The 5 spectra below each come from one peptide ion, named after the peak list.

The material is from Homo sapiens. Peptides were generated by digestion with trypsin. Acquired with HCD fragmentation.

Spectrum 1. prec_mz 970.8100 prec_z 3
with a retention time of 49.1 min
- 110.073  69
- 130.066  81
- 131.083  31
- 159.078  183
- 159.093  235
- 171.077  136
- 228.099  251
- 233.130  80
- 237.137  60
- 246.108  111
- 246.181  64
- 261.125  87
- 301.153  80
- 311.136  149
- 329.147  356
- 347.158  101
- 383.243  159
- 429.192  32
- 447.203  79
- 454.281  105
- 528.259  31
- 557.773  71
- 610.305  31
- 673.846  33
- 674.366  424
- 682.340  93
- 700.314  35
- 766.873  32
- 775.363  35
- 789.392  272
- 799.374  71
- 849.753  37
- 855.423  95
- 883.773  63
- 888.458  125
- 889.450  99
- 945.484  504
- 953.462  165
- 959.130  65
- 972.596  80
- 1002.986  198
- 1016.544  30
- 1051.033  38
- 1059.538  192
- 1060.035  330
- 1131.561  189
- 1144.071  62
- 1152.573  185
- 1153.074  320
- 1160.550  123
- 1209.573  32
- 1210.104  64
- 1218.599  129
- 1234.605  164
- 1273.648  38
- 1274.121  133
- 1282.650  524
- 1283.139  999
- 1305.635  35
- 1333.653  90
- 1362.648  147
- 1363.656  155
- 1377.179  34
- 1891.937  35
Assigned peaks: 246.18 (y(2) +VK), 383.24 (y(3) +H), 454.28 (y(4) +A), 674.37 (y(6) +GY), 789.39 (y(7) +D), 888.46 (y(8) +V), 945.48 (y(9) +G), 1131.56 (y(10) +W), 1218.60 (y(11) +S), 1305.64 (y(12) +S), 1362.65 (y(13) +G), 953.46 (y(17)++), 1002.99 (y(18)++ +V), 1059.54 (y(19)++ +I), 1152.57 (y(20)++ +W), 1282.65 (y(22)++ +PY), 159.08 (b(2) +TG), 246.11 (b(3) +S), 347.16 (b(4) +T), 557.77 (y(10)-NH3++), 1051.03 (y(19)-NH3++), 1144.07 (y(20)-NH3++), 1273.65 (y(22)-H2O++), 1274.12 (y(22)-NH3++), 228.10 (b(3)-H2O), 329.15 (b(4)-H2O), 131.08 (a(2)), 233.13 (internal PY-CO), 237.14 (internal HV), 261.13 (internal PY), 429.19 (internal GYAH), 447.20 (internal PYW), 110.07 (imm H), 159.09 (imm W), 1060.04 (y(19)++ isotope), 1153.07 (y(20)++ isotope), 1363.66 (y(13) isotope)
Best match: TGSTPYWIVRNSWGSSWGVDGYAHVK (0.99)

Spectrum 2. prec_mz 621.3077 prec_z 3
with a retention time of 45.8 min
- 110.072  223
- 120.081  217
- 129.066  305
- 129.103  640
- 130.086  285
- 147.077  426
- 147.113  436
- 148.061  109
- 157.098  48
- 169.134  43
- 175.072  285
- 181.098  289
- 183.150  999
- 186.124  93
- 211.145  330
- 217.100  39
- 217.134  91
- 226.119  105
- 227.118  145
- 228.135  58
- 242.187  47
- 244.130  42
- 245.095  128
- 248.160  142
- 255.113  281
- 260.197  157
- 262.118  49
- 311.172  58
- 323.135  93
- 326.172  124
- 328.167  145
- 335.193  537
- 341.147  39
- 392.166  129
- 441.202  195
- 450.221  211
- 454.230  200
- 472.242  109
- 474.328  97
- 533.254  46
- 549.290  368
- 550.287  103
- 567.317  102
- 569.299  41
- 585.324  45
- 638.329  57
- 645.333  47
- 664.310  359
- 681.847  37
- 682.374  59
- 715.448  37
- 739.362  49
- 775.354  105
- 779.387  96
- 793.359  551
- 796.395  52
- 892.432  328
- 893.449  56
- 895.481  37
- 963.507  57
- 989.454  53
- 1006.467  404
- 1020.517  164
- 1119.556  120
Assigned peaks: 147.11 (y(1) +K), 248.16 (y(2) +T), 335.19 (y(3) +S), 450.22 (y(4) +D), 549.29 (y(5) +V), 664.31 (y(6) +D), 793.36 (y(7) +E), 892.43 (y(8) +V), 1006.47 (y(9) +N), 1119.56 (y(10) +L), 681.85 (y(12)++ +N(+0.98)K), 739.36 (y(13)++ +D), 175.07 (b(2) +SS), 129.10 (y(1)-H2O), 130.09 (y(1)-NH3), 217.10 (y(4)-NH3++), 775.35 (y(7)-H2O), 989.45 (y(9)-NH3), 147.08 (a(2)), 244.13 (a(3)), 183.15 (internal PL-CO), 211.15 (internal PL), 228.14 (internal LN), 242.19 (internal KL), 326.17 (internal PLD), 441.20 (internal PLDN(+0.98)), 472.24 (internal LDN(+0.98)K), 569.30 (internal PLDN(+0.98)K)
Best match: SSPLDN(+0.98)KLNVEDVDSTK (0.99)

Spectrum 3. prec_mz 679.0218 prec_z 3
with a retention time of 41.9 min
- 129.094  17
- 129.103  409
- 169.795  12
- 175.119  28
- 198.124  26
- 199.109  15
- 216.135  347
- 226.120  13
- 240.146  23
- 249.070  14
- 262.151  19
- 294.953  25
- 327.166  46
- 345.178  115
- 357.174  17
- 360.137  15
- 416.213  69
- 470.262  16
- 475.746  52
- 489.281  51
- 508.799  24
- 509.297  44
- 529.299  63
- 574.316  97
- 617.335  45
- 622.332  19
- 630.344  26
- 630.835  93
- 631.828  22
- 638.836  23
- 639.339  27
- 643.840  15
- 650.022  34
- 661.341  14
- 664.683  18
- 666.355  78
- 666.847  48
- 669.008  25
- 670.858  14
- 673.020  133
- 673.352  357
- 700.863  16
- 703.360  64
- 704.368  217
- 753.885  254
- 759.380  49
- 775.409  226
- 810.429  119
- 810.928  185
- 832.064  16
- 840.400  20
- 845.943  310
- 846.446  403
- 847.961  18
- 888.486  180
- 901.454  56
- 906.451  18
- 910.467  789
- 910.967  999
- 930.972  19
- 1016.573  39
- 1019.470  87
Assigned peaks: 175.12 (y(1) +R), 262.15 (y(2) +S), 489.28 (y(4) +NI), 617.34 (y(5) +Q), 704.37 (y(6) +S), 775.41 (y(7) +A), 888.49 (y(8) +L), 1016.57 (y(9) +K), 508.80 (y(9)++), 574.32 (y(10)++ +M), 638.84 (y(11)++ +E), 703.36 (y(12)++ +E), 753.89 (y(13)++ +T), 810.43 (y(14)++ +L), 845.94 (y(15)++ +A), 910.47 (y(16)++ +E), 216.14 (b(2) +SK), 345.18 (b(3) +E), 416.21 (b(4) +A), 529.30 (b(5) +L), 630.34 (b(6) +T), 759.38 (b(7) +E), 1019.47 (b(9) +EM), 630.84 (b(11)++ +KL), 666.36 (b(12)++ +A), 930.97 (b(17)++), 901.45 (y(16)-H2O++), 198.12 (b(2)-H2O), 199.11 (b(2)-NH3), 327.17 (b(3)-H2O), 700.86 (b(13)-H2O++), 673.02 (parent-H2O+++), 673.35 (parent-NH3+++), 360.14 (internal TEE), 639.34 (y(11)++ isotope), 810.93 (y(14)++ isotope), 846.45 (y(15)++ isotope), 910.97 (y(16)++ isotope)
Best match: SKEALTEEMKLASQNISR (0.99)

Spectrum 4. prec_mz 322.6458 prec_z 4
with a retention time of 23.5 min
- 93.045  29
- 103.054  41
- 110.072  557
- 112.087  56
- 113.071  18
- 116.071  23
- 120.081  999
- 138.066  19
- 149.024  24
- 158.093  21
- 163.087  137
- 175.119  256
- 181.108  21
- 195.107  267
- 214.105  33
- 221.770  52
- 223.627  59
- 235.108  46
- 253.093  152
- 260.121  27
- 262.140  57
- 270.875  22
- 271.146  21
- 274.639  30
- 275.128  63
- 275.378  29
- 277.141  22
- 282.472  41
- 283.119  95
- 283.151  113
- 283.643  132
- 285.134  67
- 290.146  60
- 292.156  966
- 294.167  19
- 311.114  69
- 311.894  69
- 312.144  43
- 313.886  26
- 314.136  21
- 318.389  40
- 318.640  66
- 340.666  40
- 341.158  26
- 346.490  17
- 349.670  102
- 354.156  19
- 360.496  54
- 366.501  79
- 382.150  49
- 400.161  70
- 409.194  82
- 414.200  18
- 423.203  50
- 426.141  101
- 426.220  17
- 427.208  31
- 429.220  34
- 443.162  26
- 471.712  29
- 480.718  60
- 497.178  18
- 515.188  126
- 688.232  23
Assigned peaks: 175.12 (y(1) +R), 290.15 (y(2) +D), 223.63 (y(3)++ +R), 292.16 (y(4)++ +H), 195.11 (y(4)+++), 349.67 (y(5)++ +D), 423.20 (y(6)++ +F), 282.47 (y(6)+++), 480.72 (y(7)++ +D), 366.50 (y(8)+++ +H), 275.13 (y(8)++++), 443.16 (b(3) +(+43.01)-FHD), 158.09 (y(1)-NH3), 429.22 (y(3)-NH3), 283.15 (y(4)-H2O++), 283.64 (y(4)-NH3++), 340.67 (y(5)-H2O++), 341.16 (y(5)-NH3++), 414.20 (y(6)-H2O++), 471.71 (y(7)-H2O++), 163.09 (a(1)), 318.39 (parent-NH3++++), 253.09 (internal HD), 294.17 (internal HR), 400.16 (internal HDF), 409.19 (internal DHR), 515.19 (internal HDFD), 110.07 (imm H), 112.09 (imm R-NH3), 120.08 (imm F), 275.38 (y(8)++++ isotope)
Best match: (+43.01)-FHDFDHRDR (0.99)

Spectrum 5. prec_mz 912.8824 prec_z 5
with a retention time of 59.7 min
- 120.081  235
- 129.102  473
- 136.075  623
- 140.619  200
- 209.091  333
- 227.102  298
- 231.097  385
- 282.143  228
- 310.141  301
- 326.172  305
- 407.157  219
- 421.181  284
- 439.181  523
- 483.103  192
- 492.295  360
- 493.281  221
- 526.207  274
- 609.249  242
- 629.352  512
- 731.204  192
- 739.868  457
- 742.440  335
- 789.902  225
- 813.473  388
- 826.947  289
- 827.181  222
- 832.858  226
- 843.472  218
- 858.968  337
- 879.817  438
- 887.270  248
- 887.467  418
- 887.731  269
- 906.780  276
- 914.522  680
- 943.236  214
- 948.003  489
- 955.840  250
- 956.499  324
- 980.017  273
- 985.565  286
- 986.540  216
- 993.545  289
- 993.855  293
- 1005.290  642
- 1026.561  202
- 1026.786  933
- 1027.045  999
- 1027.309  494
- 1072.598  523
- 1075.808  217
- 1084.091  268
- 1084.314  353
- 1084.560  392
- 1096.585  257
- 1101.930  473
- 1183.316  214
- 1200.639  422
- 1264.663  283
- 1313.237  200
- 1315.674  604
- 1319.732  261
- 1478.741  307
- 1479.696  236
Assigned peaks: 492.30 (y(4)), 629.35 (y(5) +H), 742.44 (y(6) +L), 813.47 (y(7) +A), 914.52 (y(8) +T), 985.57 (y(9) +A), 493.28 (y(9)++), 1072.60 (y(10) +S), 1200.64 (y(11) +Q), 1315.67 (y(12) +D), 1478.74 (y(13) +Y), 739.87 (y(13)++), 879.82 (y(23)+++), 955.84 (y(25)+++ +EV), 993.55 (y(26)+++ +L), 1026.56 (y(27)+++ +V), 1101.93 (y(29)+++ +PE), 227.10 (b(2) +EP), 209.09 (b(2)-H2O), 310.14 (b(3)-H2O), 439.18 (b(4)-H2O), 526.21 (b(5)-H2O), 231.10 (internal TE), 326.17 (internal PEV), 407.16 (internal YDQ), 120.08 (imm F), 136.08 (imm Y)
Best match: EPTESTQQLNKPEVLEVTLNRPFLFAVYDQSATALHFLGR selected as M+1 (0.85)